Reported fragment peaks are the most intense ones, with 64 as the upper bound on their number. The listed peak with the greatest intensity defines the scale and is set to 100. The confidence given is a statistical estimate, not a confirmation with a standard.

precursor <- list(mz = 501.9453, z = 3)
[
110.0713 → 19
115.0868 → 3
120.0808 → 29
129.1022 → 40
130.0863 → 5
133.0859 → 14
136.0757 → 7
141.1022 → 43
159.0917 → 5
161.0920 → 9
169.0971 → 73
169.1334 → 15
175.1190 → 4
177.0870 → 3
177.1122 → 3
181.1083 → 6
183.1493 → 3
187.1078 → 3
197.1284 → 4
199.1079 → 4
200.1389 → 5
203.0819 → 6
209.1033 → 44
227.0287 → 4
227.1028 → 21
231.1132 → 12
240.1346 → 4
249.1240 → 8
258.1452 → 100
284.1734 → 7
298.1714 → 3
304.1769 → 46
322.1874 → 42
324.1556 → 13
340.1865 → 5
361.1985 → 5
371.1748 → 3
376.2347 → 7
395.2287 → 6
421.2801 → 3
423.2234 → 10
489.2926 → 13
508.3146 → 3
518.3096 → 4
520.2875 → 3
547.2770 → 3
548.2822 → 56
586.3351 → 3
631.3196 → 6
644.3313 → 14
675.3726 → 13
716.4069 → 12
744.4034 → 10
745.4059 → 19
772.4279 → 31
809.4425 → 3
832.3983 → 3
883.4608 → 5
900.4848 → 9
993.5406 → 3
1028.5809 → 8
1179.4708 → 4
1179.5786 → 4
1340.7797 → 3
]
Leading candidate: EFAKKQPWWRK
P(correct): 90%
Other candidates: none found
Formula: C73H106N20O15
Error: -0.4 ppm
Backbone bonds with an ion: 5 of 10
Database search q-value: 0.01
Protein match: FUN14 domain-containing protein 2 (FUNDC2, Q9BWH2)
Protein positions: 58-68
Organism: Homo sapiens
Order not shown by the fragments: E1-K4, W9-K11
Fragment ions:
mz,ion
489.2926,y3
675.3726,y4
772.4279,y5
900.4848,y6
1028.5809,y7
129.1022,y1-H2O
130.0863,y1-NH3
883.4608,y6-NH3
586.3351,b5-H2O
249.1240,a2
120.0808,Imm-F
159.0917,Imm-W

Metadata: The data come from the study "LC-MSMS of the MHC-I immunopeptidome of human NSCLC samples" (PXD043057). The biological material was derived from Homo sapiens. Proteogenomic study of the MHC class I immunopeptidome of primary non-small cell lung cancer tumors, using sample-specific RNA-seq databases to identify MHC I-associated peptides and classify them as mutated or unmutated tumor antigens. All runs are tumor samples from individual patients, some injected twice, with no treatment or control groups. Conditions of this sample: material: lung tumor tissue; clinical group: non-small cell lung carcinoma; extract: MHC class I immunoprecipitation (W6/32), eluted peptides. Keep in mind that nobody digested this sample with a protease before measuring it. Acquired on orbitrap.